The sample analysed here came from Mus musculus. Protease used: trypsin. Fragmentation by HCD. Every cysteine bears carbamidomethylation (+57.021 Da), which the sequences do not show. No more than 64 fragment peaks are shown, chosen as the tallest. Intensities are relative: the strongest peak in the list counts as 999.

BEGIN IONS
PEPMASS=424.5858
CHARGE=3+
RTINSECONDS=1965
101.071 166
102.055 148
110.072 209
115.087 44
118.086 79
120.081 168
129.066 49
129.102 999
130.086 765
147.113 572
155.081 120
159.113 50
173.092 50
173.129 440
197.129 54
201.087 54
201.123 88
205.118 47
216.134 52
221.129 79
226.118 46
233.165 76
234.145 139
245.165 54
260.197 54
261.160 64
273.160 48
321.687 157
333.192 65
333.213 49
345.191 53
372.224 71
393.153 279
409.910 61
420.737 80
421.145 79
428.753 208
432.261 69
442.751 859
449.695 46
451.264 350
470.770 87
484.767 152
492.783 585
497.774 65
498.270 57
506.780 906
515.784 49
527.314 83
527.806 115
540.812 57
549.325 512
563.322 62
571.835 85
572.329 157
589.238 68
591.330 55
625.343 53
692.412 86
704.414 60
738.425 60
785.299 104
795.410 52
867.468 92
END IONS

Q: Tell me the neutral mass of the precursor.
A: Applying (m/z − 1.00728) × 3 yields 1270.736 Da.

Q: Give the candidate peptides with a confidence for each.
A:
- TVRERLEQIK | almost certain, 99%

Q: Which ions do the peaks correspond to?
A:
- 147.113: y1
- 260.197: y2
- 201.123: b2
- 321.687: b5²⁺
- 442.751: b7²⁺
- 506.780: b8²⁺
- 563.322: b9²⁺
- 129.102: y1-H2O
- 130.086: y1-NH3
- 527.314: y8-H2O²⁺
- 527.806: y8-NH3²⁺
- 625.343: b5-NH3
- 738.425: b6-NH3
- 867.468: b7-NH3
- 497.774: b8-H2O²⁺
- 498.270: b8-NH3²⁺
- 173.129: a2
- 101.071: imm. Q
- 102.055: imm. E

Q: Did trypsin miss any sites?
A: n = 2; after R3 and R5.

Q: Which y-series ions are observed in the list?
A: y1 and y2.